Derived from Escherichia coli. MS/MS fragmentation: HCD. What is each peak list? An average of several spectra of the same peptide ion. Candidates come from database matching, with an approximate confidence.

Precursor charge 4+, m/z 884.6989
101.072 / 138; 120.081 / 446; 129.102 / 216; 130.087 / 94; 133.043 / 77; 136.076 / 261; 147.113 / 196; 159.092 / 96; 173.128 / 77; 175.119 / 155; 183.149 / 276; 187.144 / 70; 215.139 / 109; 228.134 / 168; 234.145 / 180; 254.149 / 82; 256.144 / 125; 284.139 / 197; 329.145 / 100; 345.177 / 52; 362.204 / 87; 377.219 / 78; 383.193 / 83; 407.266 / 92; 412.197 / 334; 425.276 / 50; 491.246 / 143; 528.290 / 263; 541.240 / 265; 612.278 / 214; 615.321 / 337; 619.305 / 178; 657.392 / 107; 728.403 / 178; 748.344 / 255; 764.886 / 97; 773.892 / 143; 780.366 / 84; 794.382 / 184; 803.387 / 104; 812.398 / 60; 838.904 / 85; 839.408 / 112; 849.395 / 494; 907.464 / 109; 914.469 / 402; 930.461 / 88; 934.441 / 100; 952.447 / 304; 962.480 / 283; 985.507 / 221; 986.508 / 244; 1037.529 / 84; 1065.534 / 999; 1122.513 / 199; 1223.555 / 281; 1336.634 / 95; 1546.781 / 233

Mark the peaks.
147.113 y1, 234.145 y2, 362.204 y3, 491.246 y4, 619.305 y5, 748.344 y6, 849.395 y7, 962.480 y8, 1122.513 y9, 1223.555 y10, 612.278 y10(2+), 1336.634 y11, 1546.781 y13, 773.892 y13(2+), 228.134 b2, 780.366 b7, 952.447 b9, 1065.534 b10, 803.387 b14(2+), 838.904 b15(2+), 129.102 y1-H2O, 130.087 y1-NH3, 345.177 y3-NH3, 764.886 y13-H2O(2+), 934.441 b9-H2O, 794.382 b14-H2O(2+), 986.508 b18-H2O(2+), 1037.529 a10, 187.144 int LT-CO, 215.139 int LT, 256.144 int PW-CO, 284.139 int PW, 329.145 int QEA, 412.197 int PWQ, 425.276 int PLLT, 541.240 int PWQE, 101.072 immonium Q, 133.043 immonium C(cam), 159.092 immonium W, 839.408 b15(2+) iso1

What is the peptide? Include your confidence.
VQESAHQTALPWQEALSIPLLTC(cam)LTEQEQSK
Estimated probability: 0.99

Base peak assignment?
Assignment for m/z 1065.534: b10, i.e. the first 10 residues (VQESAHQTAL), charge 1+.

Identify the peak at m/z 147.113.
Identity of m/z 147.113: y1 - the last residue (K), charge 1+.